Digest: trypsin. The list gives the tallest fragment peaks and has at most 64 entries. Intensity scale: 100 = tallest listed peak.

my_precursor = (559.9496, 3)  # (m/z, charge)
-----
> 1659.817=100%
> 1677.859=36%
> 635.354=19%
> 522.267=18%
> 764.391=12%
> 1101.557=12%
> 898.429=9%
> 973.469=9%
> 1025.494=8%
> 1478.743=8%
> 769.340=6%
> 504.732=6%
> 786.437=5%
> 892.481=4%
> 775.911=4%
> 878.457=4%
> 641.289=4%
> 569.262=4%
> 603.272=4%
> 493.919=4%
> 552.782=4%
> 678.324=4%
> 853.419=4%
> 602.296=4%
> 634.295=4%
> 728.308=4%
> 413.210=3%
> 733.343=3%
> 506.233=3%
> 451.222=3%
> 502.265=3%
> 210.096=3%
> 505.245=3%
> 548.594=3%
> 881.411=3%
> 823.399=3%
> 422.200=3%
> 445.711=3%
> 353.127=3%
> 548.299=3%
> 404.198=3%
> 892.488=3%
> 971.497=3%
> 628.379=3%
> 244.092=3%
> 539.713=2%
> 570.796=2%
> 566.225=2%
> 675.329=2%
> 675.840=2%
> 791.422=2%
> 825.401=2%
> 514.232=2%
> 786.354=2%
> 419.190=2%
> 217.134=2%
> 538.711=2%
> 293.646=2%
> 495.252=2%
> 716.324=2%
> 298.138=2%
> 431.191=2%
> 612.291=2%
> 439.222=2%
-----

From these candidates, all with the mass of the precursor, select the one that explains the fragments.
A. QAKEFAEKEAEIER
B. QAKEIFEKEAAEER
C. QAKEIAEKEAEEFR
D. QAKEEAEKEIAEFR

D
Matched b and y ion counts: 3 for A, 2 for B, 3 for C and 9 for D.

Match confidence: confident, 99%
Ions assigned:
  451.222 y3
  522.267 y4
  635.354 y5
  764.391 y6
  892.488 y7
  675.840 y11++
  1478.743 y12
  293.646 b5++
  786.354 b7
  505.245 y4-NH3
  502.265 y8-H2O++
  602.296 y10-H2O++
  439.222 b4-H2O
  569.262 b5-NH3
  769.340 b7-NH3
  1025.494 b9-H2O